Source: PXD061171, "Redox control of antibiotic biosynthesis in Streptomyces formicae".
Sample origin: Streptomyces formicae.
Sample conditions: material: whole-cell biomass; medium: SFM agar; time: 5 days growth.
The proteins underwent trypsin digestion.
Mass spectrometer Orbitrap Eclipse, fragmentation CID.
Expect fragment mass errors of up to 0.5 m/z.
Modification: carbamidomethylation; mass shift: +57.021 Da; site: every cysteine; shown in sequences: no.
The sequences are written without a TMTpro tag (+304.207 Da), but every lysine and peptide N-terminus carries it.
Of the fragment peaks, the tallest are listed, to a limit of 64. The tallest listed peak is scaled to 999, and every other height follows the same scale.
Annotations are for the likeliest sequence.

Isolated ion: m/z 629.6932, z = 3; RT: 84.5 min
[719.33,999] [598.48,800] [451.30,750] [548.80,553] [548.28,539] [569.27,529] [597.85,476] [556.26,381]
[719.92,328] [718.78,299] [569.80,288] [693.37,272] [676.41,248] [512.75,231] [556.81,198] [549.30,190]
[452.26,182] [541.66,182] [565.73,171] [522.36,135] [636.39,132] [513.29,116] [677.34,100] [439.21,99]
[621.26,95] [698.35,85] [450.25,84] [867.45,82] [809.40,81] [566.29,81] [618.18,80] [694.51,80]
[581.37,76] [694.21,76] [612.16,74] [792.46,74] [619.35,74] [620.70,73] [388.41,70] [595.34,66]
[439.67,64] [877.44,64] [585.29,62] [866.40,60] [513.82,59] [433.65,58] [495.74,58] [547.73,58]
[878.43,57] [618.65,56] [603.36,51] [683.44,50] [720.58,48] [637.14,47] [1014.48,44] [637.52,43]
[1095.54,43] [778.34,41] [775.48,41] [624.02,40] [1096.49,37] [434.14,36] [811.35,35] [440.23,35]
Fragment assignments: y(1) 451.30; y(2) 522.36; y(3) 636.39; y(4) 693.37; y(5) 792.46; y(11)^2+ 698.35; b(5) 778.34; b(6) 877.44; b(6)^2+ 439.21; b(7)^2+ 512.75; b(8) 1095.54; b(8)^2+ 548.28; b(9)^2+ 597.85; b(11)^2+ 683.44; b(12)^2+ 719.33; y(4)-NH3 676.41; y(5)-NH3 775.48; y(1) isotope 452.26; y(4)-NH3 isotope 677.34; y(4) isotope 694.21; b(8) isotope 1096.49
What it could be:
  GMDAVVFAVGNAK (0.90)
Mods: only the fixed ones; Precursor error: -0.2 ppm; Matched intensity: 44%; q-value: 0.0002